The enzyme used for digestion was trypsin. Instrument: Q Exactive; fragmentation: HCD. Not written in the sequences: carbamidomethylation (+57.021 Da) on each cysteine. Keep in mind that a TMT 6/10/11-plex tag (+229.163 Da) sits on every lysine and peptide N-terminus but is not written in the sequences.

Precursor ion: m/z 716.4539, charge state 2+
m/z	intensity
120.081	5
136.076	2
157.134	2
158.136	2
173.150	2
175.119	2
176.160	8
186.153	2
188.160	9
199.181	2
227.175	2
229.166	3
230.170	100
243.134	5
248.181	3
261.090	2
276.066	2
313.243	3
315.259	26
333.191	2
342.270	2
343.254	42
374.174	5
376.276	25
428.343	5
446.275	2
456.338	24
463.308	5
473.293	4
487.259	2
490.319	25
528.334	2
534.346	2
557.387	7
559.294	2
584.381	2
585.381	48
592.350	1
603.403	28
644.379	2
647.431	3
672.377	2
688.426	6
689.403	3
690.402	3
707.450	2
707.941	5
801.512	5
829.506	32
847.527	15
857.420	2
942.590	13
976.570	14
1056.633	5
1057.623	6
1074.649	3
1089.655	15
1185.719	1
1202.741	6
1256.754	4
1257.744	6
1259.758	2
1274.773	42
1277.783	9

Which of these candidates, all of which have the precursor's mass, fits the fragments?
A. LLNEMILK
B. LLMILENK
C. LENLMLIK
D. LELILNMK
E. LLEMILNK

The peptide is LLEMILNK (E).

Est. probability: 99%
Annotated peaks: tag ion at 230.170, b3 at 585.381, b1 at 343.254, b5 at 829.506, y3 at 603.403, a1 at 315.259, y2 at 490.319, y1 at 376.276, b2 at 456.338, y7 at 1089.655, y5 at 847.527, y6 at 976.570, b6 at 942.590, a3 at 557.387, a2 at 428.343, a5 at 801.512, b7 at 1056.633, int. LE at 243.134, p-NH3^2 at 707.941, int. LEM at 374.174, y2-NH3 at 473.293, int. LEMI at 487.259, p-H2O^2 at 707.450, int. EM at 261.090, int. IL-CO at 199.181, int. IL at 227.175